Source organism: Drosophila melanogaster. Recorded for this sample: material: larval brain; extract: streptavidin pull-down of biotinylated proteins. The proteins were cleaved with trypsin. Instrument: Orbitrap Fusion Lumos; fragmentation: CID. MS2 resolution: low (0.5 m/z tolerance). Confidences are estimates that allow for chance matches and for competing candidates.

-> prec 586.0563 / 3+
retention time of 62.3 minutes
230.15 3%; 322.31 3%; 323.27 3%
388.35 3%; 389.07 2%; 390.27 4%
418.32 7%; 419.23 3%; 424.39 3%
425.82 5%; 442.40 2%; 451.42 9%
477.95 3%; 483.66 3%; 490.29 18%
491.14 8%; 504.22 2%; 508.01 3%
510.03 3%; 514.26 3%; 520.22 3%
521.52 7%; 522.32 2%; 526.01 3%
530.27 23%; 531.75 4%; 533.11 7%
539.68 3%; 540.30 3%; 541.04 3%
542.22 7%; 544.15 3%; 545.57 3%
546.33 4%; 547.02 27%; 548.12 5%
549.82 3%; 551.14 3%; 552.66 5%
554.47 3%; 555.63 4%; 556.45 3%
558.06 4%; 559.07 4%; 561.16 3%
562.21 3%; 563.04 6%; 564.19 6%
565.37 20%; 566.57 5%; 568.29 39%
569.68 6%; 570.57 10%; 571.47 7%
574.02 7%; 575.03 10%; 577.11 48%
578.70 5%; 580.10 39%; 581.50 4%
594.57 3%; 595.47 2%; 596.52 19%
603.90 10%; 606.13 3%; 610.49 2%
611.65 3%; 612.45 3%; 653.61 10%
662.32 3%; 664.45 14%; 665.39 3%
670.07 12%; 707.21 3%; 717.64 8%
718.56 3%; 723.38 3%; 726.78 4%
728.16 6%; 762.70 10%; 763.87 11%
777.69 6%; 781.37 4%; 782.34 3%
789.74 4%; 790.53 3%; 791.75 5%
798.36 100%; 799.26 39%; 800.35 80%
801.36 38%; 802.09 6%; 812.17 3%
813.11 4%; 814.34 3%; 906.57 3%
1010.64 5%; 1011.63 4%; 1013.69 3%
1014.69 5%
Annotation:
| m/z | ion |
|---|---|
| 451.42 | y1 +K(tmtpro) |
| 565.37 | y2 +N |
| 664.45 | y3 +V |
| 906.57 | y5 +EI |
| 670.07 | y6 2+ +K(tmtpro) |
| 418.32 | b1 +(tmtpro)-I |
| 490.29 | b3 2+ +K(tmtpro)E |
| 547.02 | b4 2+ +I |
| 596.52 | b5 2+ +V |
| 653.61 | b6 2+ +N |
| 580.10 | p-H2O 3+ |
| 419.23 | b1 isotope |
| 665.39 | y3 isotope |
Plausible peptides:
  (tmtpro)-IK(tmtpro)EIVNK(tmtpro) [confident, 98%]
Mods: a TMTpro tag on the N-terminus, a TMTpro tag on K2 and a TMTpro tag on K7
Chemical formula: C62[13C]21H145N13[15N]6O20
Matched intensity: 20%
Bonds covered: 6 of 6
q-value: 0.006
Protein: Heat shock protein 83 (Hsp83, P02828)
Position in protein: 191-197
Species: Drosophila melanogaster
Precursor neutral mass: 1755.147 Da
Order not fixed by the main ion series: none